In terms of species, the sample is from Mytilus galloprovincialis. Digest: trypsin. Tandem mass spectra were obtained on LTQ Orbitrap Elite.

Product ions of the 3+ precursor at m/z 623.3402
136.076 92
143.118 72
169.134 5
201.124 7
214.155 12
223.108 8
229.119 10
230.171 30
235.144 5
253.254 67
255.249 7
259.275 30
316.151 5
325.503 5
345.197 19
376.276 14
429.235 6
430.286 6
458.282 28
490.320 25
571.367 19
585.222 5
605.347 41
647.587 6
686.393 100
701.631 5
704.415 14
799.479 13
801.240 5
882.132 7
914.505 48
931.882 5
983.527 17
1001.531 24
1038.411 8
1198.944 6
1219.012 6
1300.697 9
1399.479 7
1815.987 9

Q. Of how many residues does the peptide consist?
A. Residue count: 12.

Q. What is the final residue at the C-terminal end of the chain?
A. Lysine [K].

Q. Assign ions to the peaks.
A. 376.276 [y1] | 490.320 [y2] | 605.347 [y3] | 704.415 [y4] | 345.197 [b1] | 458.282 [b2] | 571.367 [b3] | 686.393 [b4] | 799.479 [b5] | 914.505 [b6] | 1001.531 [b7] | 983.527 [b7-H2O] | 430.286 [a2] | 201.124 [int LD-CO] | 229.119 [int LD] | 316.151 [int LDS] | 136.076 [immonium Y] | 230.171 [intact tag]

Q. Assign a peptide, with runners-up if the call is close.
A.
#1 [+229.1629]-DLLDLDSYVDNK[+229.1629] (99%)

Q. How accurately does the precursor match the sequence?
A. Theoretical m/z 623.3400; mass error +0.4 ppm.

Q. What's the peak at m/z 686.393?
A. m/z 686.393 is due to b4, that is, the first 4 residues (DLLD), charge 1+.

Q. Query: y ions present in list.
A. y1, y2, y3 and y4.